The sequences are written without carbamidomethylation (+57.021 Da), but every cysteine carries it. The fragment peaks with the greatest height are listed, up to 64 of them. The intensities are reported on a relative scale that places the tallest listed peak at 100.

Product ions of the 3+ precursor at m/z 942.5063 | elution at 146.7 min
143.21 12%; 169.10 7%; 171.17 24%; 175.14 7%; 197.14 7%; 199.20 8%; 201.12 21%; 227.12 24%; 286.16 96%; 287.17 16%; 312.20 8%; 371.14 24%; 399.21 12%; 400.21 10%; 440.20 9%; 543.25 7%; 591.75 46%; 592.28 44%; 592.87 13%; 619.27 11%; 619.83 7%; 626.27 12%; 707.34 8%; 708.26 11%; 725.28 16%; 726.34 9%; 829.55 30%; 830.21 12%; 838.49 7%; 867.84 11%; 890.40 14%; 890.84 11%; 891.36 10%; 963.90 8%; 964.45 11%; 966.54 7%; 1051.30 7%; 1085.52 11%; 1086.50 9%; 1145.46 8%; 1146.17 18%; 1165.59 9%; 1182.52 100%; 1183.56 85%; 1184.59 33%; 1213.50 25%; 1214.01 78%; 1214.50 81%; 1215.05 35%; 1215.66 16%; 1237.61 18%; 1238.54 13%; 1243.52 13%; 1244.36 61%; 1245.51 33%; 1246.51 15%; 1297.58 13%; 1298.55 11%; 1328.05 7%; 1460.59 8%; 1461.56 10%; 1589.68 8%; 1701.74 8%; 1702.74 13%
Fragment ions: 1237.61 y_11, 619.27 y_11^2+, 890.40 y_16^2+, 964.45 y_17^2+ +F, 1145.46 y_20^2+ +AEY, 1243.52 y_22^2+ +PV, 829.55 y_22^3+, 227.12 b_2 +LL, 1182.52 b_21^2+, 592.28 y_5-NH3, 199.20 a_2, 312.20 a_3, 1238.54 y_11 13C
First choice: LLLPVAEYFPGM[Oxidation]QLPPHLSPFVSEK (fairly high, 90%)
Elemental formula: C135H205N29O35S | Monoisotopic mass: 2824.4874 Da | Error: +3.4 ppm | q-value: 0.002 | From protein: Pescadillo homolog (Pes1, Q9EQ61) | Precursor neutral mass: 2824.497 Da

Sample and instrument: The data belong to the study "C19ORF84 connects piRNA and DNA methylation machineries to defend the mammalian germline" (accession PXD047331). Sample origin: Mus musculus. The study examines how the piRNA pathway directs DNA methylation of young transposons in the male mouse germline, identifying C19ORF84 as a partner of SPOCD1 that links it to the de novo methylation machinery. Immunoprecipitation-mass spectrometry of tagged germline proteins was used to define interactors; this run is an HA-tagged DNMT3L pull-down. Digestion of the proteins employed trypsin. The mass spectrometer used was Orbitrap Fusion Lumos, with HCD as the fragmentation method. Fragment m/z values are accurate only to about 0.5.